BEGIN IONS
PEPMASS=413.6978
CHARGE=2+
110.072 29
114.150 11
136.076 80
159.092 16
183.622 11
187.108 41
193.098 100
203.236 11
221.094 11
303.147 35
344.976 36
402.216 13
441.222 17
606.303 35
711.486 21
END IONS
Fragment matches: [(303.15, "y2+ +HF"), (402.22, "y3+ +V"), (606.30, "y5+ +GF"), (221.09, "b2+ +GY"), (193.10, "a2+"), (441.22, "int GFVH"), (110.07, "Imm-H"), (136.08, "Imm-Y")]
Candidate sequences:
- GYGFVHF - strong, 90%
Modifications: none; Monoisotopic mass: 825.3810 Da; Matched intensity: 69%; Cleavages seen: 3 of 6; Measured neutral mass: 825.381 Da

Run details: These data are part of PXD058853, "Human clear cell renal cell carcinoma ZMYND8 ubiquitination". The analysed material came from Homo sapiens. Sample details: strain: HEK293T; material: cell lysate immunoprecipitate; genotype: overexpression of tagged ZMYND8, ubiquitin and SPOP. Proteins were proteolysed with trypsin. Spectra from LTQ Orbitrap Elite. Fragment m/z values are singly charged equivalents where a charge could be assigned, and as recorded otherwise.